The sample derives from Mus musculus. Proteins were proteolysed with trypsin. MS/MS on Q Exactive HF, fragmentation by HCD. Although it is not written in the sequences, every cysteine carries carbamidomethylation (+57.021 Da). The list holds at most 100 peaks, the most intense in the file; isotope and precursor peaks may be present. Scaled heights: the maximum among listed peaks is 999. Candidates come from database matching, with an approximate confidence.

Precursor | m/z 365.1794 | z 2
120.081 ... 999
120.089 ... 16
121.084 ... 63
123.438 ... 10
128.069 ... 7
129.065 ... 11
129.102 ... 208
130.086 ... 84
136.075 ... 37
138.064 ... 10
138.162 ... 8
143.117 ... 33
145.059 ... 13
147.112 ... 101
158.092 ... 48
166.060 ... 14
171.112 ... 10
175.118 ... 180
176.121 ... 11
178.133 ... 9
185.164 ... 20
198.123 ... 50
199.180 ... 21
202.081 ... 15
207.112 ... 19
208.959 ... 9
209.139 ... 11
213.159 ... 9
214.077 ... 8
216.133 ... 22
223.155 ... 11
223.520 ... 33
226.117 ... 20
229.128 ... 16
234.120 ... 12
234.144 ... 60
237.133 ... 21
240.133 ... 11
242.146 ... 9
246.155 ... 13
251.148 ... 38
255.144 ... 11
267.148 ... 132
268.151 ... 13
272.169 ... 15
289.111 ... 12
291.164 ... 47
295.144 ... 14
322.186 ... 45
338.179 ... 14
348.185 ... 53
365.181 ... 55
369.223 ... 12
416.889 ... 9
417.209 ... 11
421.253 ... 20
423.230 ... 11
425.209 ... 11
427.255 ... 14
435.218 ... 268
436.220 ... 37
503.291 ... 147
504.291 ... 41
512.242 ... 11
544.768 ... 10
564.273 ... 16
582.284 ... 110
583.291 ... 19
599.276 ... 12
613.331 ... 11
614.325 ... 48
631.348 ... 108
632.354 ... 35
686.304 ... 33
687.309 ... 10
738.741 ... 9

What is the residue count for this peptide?
Residue count: 7.

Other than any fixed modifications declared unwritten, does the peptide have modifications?
No modification to report.

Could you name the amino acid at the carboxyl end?
The residue is lysine (K).

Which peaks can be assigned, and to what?
- y1 +K, 147.112
- y2 +S, 234.144
- y3 +G, 291.164
- y4 +G, 348.185
- y5 +S, 435.218
- y6 +F, 582.284
- b2 +FF, 295.144
- y1-18, 129.102
- y1-17, 130.086
- y2-18, 216.133
- y5-18, 417.209
- y6-18, 564.273
- a2, 267.148
- precursor^2, 365.181
- SG internal, 145.059
- SGG internal, 202.081
- SGGS internal, 289.111
- F immonium, 120.081
- F immonium iso1, 121.084
- a2 iso1, 268.151
- y5 iso1, 436.220
- y6 iso1, 583.291

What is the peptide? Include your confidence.
* FFSGGSK (99%)

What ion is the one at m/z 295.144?
The ion observed at m/z 295.144 is b2. It represents the first 2 residues (FF), charge 1+.

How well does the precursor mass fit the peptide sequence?
Using the theoretical m/z of 365.1819, one obtains an error of -7.0 ppm.

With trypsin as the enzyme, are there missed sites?
None.

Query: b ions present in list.
b2.